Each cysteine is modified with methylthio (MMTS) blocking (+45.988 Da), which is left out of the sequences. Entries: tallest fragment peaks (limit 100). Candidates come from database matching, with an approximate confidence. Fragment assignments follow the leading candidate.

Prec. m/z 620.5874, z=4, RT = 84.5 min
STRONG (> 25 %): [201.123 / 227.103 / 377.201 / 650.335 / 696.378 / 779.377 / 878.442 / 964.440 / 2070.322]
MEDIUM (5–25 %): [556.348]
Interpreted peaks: y3 at 377.201 | y6 at 650.335 | y7 at 779.377 | y8 at 878.442 | b13^2 at 696.378 | internal VT at 201.123 | internal PE at 227.103
Peptide: LNKKEEVPEPVAGPIVESSVTEK
Estimated confidence: 60%
Alternatives: anything else - 40%

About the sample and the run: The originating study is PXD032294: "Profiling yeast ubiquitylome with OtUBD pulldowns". This one is from Saccharomyces cerevisiae. Conditions of this sample: material: whole cell lysate, affinity pulldown eluate; medium: YPD; time: mid-exponential phase. Digestion: trypsin. The data come from Q Exactive.